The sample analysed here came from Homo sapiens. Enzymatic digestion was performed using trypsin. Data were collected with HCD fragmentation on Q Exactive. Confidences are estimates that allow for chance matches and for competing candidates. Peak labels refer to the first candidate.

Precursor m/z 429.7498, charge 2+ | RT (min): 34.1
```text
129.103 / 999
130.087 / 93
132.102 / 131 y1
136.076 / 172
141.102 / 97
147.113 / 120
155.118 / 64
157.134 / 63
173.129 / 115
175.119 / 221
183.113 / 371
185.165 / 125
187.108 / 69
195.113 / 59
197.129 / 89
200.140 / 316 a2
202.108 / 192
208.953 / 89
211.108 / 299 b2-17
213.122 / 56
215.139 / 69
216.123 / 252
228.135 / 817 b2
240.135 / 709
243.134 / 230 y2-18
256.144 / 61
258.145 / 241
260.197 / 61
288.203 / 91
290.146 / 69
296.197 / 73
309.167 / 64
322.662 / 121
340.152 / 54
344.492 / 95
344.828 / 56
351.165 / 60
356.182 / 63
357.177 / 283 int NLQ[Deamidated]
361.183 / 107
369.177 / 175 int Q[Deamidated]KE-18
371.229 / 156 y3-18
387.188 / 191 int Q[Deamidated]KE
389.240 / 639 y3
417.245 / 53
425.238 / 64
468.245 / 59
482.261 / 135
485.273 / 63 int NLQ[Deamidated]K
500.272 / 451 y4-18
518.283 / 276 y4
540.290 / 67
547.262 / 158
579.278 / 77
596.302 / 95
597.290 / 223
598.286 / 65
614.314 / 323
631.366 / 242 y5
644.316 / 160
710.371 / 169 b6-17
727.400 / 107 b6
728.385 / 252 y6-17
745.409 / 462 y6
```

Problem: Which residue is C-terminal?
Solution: Leucine or isoleucine, L/I.

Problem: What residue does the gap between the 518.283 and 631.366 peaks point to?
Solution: The gap amounts to 113.083; the matching residue is leucine or isoleucine (L/I) at residue mass 113.084.

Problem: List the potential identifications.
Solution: INLQ[Deamidated]KEI (0.99)

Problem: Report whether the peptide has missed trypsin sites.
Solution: Missed sites: 1, after K5.

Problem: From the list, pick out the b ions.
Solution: b2 and b6.